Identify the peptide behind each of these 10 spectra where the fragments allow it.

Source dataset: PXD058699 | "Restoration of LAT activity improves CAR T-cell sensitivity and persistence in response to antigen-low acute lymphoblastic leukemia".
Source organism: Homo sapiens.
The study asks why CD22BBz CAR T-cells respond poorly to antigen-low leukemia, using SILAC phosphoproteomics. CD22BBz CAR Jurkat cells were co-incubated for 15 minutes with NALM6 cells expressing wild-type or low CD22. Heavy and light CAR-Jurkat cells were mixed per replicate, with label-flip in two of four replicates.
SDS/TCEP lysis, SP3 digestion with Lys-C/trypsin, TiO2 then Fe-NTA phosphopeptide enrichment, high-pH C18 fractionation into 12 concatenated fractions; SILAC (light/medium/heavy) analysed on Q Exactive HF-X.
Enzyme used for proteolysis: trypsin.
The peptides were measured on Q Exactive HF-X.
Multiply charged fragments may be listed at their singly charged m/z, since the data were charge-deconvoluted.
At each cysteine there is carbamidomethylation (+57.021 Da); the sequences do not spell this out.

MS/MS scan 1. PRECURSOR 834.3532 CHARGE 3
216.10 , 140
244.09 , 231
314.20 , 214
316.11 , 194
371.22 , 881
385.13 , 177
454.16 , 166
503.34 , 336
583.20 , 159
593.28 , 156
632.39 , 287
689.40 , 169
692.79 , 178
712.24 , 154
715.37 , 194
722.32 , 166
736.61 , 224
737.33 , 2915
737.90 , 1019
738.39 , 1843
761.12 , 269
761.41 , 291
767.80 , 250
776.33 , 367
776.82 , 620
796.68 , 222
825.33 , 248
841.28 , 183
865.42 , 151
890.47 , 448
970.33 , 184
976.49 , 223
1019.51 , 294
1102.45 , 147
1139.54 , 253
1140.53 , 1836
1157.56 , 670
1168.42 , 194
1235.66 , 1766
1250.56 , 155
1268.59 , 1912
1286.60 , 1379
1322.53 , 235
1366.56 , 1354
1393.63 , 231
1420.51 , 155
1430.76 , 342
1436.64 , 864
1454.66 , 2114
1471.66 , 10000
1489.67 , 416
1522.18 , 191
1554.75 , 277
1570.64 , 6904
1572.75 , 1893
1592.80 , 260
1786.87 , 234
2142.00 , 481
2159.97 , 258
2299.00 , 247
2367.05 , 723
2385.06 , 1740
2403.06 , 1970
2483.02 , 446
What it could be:
- NEEDEGHSNSS(+79.97)PR(+6.02)HSEAATAQR(+6.02), probability 0.55
- NEEDEGHS(+79.97)NSSPR(+6.02)HSEAATAQR(+6.02), probability 0.10
- NEEDEGHSNS(+79.97)SPR(+6.02)HSEAATAQR(+6.02), probability 0.10
Precursor neutral mass: 2500.038 Da
Fragment matches, assuming the first:
  216.10 a2
  244.09 b2
  865.42 y16-H3PO4++
  976.49 y9
  1168.42 b11-H3PO4
  1235.66 y11
  1471.66 y13-H2O
  1489.67 y13
  1592.80 y15-H3PO4
  1786.87 y17-H3PO4
  2159.97 y20-H3PO4

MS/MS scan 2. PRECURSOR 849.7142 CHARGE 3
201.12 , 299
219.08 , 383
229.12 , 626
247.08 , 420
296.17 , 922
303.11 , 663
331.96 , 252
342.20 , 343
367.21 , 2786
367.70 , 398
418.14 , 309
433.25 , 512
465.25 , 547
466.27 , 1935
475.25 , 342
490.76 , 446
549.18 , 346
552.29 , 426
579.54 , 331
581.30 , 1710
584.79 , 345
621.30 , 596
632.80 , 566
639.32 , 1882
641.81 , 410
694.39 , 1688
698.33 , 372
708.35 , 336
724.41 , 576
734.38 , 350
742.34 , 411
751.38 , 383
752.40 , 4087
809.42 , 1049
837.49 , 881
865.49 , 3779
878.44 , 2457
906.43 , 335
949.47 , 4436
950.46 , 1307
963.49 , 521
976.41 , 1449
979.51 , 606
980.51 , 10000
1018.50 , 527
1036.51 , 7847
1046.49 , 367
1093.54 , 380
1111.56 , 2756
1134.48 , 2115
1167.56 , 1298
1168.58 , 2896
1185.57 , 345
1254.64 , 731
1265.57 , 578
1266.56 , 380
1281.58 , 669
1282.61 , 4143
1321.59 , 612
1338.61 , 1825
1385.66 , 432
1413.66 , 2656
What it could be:
- R(+6.02)SQSSSLLDMGNMSAS(+79.97)DLDVADR(+6.02), probability 0.99
Chemical formula: C84[13C]12H164N31O43PS2; Mass error: +1.1 ppm; Matched intensity: 90%; Taxon: Homo sapiens; Precursor neutral mass: 2546.121 Da
Fragment matches:
  201.12 internal-SL
  219.08 internal-MS
  229.12 internal-LD
  247.08 internal-DM
  296.17 y2
  303.11 internal-MGN
  342.20 internal-LLD
  367.21 y3
  367.70 b7-H2O++
  418.14 internal-DMGN
  433.25 b8++
  465.25 b4
  466.27 y4
  490.76 b9++
  552.29 b5
  581.30 y5
  584.79 b11++
  621.30 b6-H2O
  639.32 b6
  641.81 b12++
  694.39 y6
  698.33 b13-H2O++
  724.41 a7
  734.38 b7-H2O
  742.34 b14-NH3++
  752.40 b7
  809.42 y7
  837.49 a8
  865.49 b8
  878.44 y8-H3PO4
  949.47 y9-H3PO4
  963.49 b9-NH3
  976.41 y8
  980.51 b9
  1036.51 y10-H3PO4
  1093.54 b10-H2O
  1111.56 b10
  1134.48 y10
  1167.56 y11-H3PO4
  1168.58 b11
  1281.58 y12-H3PO4
  1282.61 b12
  1338.61 y13-H3PO4
  1385.66 a13
  1413.66 b13

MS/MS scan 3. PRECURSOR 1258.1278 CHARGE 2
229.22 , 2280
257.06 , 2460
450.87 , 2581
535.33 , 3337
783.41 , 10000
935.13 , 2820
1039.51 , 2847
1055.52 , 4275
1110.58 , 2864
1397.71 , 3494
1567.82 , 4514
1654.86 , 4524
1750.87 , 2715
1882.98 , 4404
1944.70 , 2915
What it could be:
- VVS(+79.97)PGIDLSGLTLQSNAPSSMMVK(+4.03), probability 0.90
Chemical formula: C104H176[2H]4N27O38PS2; Mass error: -0.1 ppm; Matched intensity: 62%; Taxon: Homo sapiens; Precursor neutral mass: 2514.241 Da
Fragment matches:
  535.33 b6-H3PO4
  783.41 y7
  1055.52 y10
  1397.71 y13
  1567.82 y15
  1654.86 y16
  1882.98 y18

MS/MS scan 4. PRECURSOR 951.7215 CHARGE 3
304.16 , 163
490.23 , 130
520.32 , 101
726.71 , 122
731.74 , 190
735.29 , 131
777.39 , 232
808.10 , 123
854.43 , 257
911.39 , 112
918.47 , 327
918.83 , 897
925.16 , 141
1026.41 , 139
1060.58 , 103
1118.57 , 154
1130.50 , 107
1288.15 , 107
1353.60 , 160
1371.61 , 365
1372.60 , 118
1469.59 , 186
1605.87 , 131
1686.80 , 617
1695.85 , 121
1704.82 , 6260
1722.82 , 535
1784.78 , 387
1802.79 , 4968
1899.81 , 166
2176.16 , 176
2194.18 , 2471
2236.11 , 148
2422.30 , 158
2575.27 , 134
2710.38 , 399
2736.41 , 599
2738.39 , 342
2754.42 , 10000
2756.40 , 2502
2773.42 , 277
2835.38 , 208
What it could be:
- WSAEASGK(+4.03)PS(+79.97)PSDPGSGTATMMNS(+79.97)SSR(+6.02), probability 0.10
- WSAEASGK(+4.03)PS(+79.97)PSDPGSGTATMMNSS(+79.97)SR(+6.02), probability 0.10
- WSAEASGK(+4.03)PS(+79.97)PSDPGSGTATMMNSSS(+79.97)R(+6.02), probability 0.10
Precursor neutral mass: 2852.143 Da
Fragment matches, assuming the first:
  735.29 y14++
  918.47 b9
  1130.50 y11-H3PO4
  1371.61 y14-H3PO4
  1469.59 y14

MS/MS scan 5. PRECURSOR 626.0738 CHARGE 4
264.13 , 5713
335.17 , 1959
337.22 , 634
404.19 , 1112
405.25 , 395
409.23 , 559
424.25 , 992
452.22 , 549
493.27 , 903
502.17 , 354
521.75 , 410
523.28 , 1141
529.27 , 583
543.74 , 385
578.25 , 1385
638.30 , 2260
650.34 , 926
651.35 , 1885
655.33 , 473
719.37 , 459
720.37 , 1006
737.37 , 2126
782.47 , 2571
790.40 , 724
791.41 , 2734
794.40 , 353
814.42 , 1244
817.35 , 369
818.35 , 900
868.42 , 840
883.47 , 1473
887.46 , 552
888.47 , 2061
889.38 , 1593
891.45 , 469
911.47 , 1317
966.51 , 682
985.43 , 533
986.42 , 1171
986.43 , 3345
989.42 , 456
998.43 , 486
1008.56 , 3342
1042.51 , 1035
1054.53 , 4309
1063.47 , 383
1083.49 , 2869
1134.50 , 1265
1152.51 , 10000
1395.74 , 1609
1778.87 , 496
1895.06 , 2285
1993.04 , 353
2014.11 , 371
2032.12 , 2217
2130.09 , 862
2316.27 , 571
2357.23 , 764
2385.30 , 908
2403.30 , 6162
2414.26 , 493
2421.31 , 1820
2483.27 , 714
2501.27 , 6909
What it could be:
- SGGGLHS(+79.97)VAEGVR(+6.02)LSPEPGR(+6.02)EGVR(+6.02), probability 0.15
- S(+79.97)GGGLHSVAEGVR(+6.02)LSPEPGR(+6.02)EGVR(+6.02), probability 0.10
- SGGGLHSVAEGVR(+6.02)LS(+79.97)PEPGR(+6.02)EGVR(+6.02), probability 0.05
Precursor neutral mass: 2500.266 Da
Fragment matches, assuming the first:
  638.30 b13-H2O++
  782.47 y7
  888.47 b19-H3PO4++
  1008.56 y9
  1395.74 b15-H3PO4
  1895.06 y18-H3PO4
  1993.04 y18
  2032.12 y19-H3PO4
  2130.09 y19
  2316.27 y23-H3PO4
  2357.23 y22
  2414.26 y23
  2501.27 parent

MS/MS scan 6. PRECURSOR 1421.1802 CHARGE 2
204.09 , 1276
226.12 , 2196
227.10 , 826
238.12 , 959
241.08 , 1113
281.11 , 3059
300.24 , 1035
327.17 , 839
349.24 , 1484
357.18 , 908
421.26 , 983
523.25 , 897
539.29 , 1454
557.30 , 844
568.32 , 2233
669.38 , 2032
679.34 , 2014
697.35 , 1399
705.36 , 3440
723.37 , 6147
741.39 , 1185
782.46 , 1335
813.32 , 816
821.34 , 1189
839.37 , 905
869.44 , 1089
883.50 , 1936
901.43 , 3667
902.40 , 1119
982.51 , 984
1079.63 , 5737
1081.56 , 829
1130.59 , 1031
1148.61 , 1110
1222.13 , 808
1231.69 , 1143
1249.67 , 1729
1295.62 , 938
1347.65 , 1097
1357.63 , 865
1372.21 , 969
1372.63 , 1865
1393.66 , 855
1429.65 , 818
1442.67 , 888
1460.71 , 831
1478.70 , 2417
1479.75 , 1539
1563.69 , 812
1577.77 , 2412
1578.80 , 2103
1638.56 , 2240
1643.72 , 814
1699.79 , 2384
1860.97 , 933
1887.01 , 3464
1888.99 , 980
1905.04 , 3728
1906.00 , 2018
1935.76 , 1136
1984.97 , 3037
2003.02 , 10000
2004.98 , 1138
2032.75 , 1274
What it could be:
- TT(+79.97)PSATSLPQTVVMTS(+79.97)PVTLTSQTTK(+4.03), probability 0.45
- T(+79.97)TPSATSLPQTVVMTS(+79.97)PVTLTSQTTK(+4.03), probability 0.15
- TTPS(+79.97)ATSLPQTVVMTS(+79.97)PVTLTSQTTK(+4.03), probability 0.15
- TTPSAT(+79.97)SLPQTVVMTS(+79.97)PVTLTSQTTK(+4.03), probability 0.05
Taxon: Homo sapiens; Precursor neutral mass: 2840.346 Da
Fragment matches, assuming the first:
  327.17 internal-PQT
  357.18 internal-PSAT
  557.30 internal-PSATSL
  568.32 y5
  669.38 y6
  741.39 b8-H3PO4
  782.46 y7
  821.34 b8-H2O
  839.37 b8
  883.50 y8
  1079.63 y10
  1249.67 y12-H3PO4
  1347.65 y12
  1372.21 parent-H3PO4++
  1460.71 y13-H2O
  1478.70 y13
  1577.77 y14
  1905.04 y18-H3PO4
  1984.97 y18-H2O
  2003.02 y18

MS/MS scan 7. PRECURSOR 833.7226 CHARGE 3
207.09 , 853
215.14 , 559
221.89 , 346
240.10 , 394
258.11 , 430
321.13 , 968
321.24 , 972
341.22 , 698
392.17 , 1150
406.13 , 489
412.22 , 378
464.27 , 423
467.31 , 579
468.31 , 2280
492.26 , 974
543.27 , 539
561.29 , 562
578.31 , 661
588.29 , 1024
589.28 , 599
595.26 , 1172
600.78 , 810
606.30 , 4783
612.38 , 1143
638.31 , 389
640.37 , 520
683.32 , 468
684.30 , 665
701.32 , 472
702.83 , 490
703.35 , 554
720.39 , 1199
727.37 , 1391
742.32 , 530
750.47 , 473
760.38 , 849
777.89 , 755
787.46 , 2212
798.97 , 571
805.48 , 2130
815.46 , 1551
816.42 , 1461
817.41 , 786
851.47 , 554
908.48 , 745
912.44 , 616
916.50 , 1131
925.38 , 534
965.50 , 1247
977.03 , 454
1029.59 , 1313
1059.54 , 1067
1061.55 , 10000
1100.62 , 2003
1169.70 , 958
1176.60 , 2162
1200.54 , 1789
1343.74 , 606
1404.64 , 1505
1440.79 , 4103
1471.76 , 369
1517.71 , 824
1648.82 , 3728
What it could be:
- QESSSS(+79.97)LEMPSGVALEEGAHVLR(+6.02), probability 0.25
- QESSS(+79.97)SLEMPSGVALEEGAHVLR(+6.02), probability 0.20
- QESS(+79.97)SSLEMPSGVALEEGAHVLR(+6.02), probability 0.20
- QES(+79.97)SSSLEMPSGVALEEGAHVLR(+6.02), probability 0.20
Taxon: Homo sapiens; Precursor neutral mass: 2498.146 Da
Fragment matches, assuming the first:
  240.10 b2-H2O
  258.11 b2
  701.32 b7-H3PO4
  787.46 y7
  916.50 y8
  1029.59 y9
  1100.62 y10
  1343.74 y13
  1440.79 y14

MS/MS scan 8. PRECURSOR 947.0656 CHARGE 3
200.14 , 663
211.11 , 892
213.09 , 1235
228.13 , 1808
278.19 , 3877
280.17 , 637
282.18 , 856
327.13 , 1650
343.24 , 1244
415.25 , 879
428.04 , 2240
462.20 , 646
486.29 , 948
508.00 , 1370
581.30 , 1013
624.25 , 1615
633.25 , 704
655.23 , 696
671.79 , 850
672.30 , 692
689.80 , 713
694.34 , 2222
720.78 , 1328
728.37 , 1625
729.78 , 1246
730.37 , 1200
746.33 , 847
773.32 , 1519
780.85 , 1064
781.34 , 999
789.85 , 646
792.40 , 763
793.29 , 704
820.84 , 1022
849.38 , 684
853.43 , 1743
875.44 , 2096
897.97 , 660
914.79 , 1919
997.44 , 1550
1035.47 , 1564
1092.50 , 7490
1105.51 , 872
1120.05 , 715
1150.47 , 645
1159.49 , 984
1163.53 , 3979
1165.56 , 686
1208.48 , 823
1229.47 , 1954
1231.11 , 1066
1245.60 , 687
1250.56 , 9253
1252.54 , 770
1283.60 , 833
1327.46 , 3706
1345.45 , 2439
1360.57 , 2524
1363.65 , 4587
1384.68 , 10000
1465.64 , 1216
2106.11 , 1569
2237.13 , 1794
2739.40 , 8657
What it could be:
- ECDR(+6.02)SHS(+79.97)GSSSSLLSAGCFFGDEVR(+6.02), probability 0.25
- ECDR(+6.02)S(+79.97)HSGSSSSLLSAGCFFGDEVR(+6.02), probability 0.25
- ECDR(+6.02)SHSGS(+79.97)SSSLLSAGCFFGDEVR(+6.02), probability 0.15
- ECDR(+6.02)SHSGSS(+79.97)SSLLSAGCFFGDEVR(+6.02), probability 0.15
Precursor neutral mass: 2838.175 Da
Fragment matches, assuming the first:
  581.30 y5
  633.25 b12-H3PO4++
  689.80 b13-H3PO4++
  728.37 y6
  729.78 b13-H2O++
  730.37 y13-NH3++
  746.33 b14-H3PO4++
  773.32 b6-H2O
  789.85 b15-H3PO4++
  875.44 y7
  1035.47 y8
  1092.50 y9
  1163.53 y10
  1250.56 y11
  1345.45 b12-H2O
  1363.65 y12

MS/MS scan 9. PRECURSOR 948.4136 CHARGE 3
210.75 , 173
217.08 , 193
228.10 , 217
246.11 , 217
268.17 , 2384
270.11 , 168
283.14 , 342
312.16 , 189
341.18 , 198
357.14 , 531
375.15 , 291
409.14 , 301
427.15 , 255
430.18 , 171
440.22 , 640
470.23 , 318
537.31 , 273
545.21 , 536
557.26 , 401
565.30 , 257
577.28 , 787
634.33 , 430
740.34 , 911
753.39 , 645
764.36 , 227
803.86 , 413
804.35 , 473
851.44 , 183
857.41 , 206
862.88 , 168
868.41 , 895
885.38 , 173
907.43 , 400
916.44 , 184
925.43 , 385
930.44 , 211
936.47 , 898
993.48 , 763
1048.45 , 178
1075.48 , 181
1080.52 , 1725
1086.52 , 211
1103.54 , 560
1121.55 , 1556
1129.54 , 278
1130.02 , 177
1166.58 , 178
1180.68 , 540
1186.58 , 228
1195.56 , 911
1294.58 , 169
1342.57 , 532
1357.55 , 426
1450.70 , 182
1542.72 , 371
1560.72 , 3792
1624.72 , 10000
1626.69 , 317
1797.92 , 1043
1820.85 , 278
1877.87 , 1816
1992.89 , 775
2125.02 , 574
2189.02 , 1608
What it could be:
- TGSELS(+79.97)PVDGPVPGQM(+15.99)DSGPVYHGDSR(+6.02), probability 0.99
Chemical formula: C109[13C]6H178N33O47PS; Mass error: -0.8 ppm; Matched intensity: 82%; Taxon: Homo sapiens; Precursor neutral mass: 2842.219 Da
Fragment matches:
  217.08 internal-SE
  228.10 b3-H2O
  246.11 b3
  268.17 y2
  270.11 internal-DGP
  283.14 internal-PGQ
  312.16 internal-PVD
  341.18 internal-SGPV
  357.14 b4-H2O
  375.15 b4
  430.18 internal-PGQM(+15.99)
  440.22 y4
  470.23 b5-H2O
  545.21 internal-PGQM(+15.99)D
  557.26 b6-H3PO4
  565.30 internal-PVDGPV
  577.28 y5
  740.34 y6
  753.39 b8-H3PO4
  803.86 y15-H2O++
  804.35 y15-NH3++
  868.41 b9-H3PO4
  925.43 b10-H3PO4
  930.44 y18-H2O++
  936.47 y8
  993.48 y9
  1080.52 y10
  1121.55 b12-H3PO4
  1195.56 y11
  1342.57 y12
  1560.72 y15-CH4SO
  1624.72 y15
  1820.85 y17
  1877.87 y18
  1992.89 y19
  2125.02 y21-CH4SO
  2189.02 y21

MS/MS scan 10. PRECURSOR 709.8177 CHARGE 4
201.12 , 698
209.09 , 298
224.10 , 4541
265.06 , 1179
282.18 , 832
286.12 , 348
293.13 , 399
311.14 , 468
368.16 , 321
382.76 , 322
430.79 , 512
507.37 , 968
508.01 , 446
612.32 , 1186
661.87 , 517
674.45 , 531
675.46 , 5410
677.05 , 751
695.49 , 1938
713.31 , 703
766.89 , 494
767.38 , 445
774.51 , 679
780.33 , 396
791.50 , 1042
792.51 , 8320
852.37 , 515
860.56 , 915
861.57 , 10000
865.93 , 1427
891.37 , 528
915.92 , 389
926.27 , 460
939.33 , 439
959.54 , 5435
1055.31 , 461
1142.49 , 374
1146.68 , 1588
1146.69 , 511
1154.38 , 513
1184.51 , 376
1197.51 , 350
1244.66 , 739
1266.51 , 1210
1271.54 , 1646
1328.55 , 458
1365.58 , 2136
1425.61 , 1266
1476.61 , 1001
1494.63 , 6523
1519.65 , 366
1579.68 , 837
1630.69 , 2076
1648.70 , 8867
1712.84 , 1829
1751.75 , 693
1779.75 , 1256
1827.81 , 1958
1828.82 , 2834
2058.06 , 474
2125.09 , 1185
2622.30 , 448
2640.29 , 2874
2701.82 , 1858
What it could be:
- S(+79.97)PGSGSQSSGWHEVEPGMPS(+79.97)PTTLK(+4.03)K(+4.03), probability 0.90
Chemical formula: C114H172[2H]8N32O46P2S; Mass error: -0.4 ppm; Matched intensity: 47%; Taxon: Homo sapiens; Precursor neutral mass: 2835.242 Da
Fragment matches:
  224.10 b3-H3PO4
  265.06 b2
  286.12 internal-PGM
  311.14 b4-H3PO4
  368.16 b5-H3PO4
  382.76 y7-H3PO4++
  695.49 y6
  861.57 y8-H3PO4
  959.54 y8
  1146.68 y11-H3PO4
  1244.66 y11
  1266.51 b13-H3PO4
  1365.58 b14-H3PO4
  1494.63 b15-H3PO4
  1648.70 b17-H3PO4
  1779.75 b18-H3PO4
  2058.06 y19-H3PO4